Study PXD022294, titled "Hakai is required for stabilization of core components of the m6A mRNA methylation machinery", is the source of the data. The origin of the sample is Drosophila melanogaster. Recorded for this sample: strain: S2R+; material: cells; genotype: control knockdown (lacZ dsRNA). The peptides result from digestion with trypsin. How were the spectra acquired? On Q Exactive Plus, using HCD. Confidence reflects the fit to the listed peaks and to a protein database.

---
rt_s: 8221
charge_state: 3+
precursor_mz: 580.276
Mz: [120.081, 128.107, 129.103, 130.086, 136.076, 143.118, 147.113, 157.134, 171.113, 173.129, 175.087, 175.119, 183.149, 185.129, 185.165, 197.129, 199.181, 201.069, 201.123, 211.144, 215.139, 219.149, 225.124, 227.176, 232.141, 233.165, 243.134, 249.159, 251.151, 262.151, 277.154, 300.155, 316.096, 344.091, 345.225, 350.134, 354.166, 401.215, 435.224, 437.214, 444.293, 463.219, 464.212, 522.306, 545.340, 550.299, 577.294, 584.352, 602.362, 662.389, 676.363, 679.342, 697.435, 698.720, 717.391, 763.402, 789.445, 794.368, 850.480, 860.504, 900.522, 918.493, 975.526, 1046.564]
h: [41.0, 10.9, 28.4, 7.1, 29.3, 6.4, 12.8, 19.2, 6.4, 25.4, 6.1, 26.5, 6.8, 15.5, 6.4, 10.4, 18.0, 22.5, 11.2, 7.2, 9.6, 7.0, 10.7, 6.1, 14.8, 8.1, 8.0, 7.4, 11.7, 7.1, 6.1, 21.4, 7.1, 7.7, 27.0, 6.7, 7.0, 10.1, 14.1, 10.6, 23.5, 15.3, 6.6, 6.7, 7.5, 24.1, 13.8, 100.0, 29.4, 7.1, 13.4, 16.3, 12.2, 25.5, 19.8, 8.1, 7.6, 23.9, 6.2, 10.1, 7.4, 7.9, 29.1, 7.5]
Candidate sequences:
- HLEGLEDC[Nethylmaleimide]DGTVLGR (prob. 0.99)
Modified residues: N-ethylmaleimide on C8; Formula: C72H115N21O27S; Calculated mass: 1737.7992 Da; Intensity explained: 36%; Protein match: Histone-lysine N-methyltransferase trr (trr, Q8IRW8); Protein positions: 1441-1455; Organism: Drosophila melanogaster; Measured neutral mass: 1737.806 Da; Order taken from the database: H1-L2, E3-G4
Fragment assignments: y(6)-H2O at 584.352; y(6) at 602.362; y(3) at 345.225; y(1) at 175.119; b(5) at 550.299; b(7) at 794.368; y(4) at 444.293; y(7) at 717.391; b(6) at 679.342; y(2) at 232.141; b(2) at 251.151; b(4) at 437.214; y(5) at 545.340; a(5) at 522.306
Another precursor seems to contribute: LADYIPQLAR, 2+, precursor 580.33. Ions: b(2) at 185.129; b(3) at 300.155; b(4) at 463.219; y(6) at 697.435; y(7) at 860.504; y(8) at 975.526; y(9) at 1046.564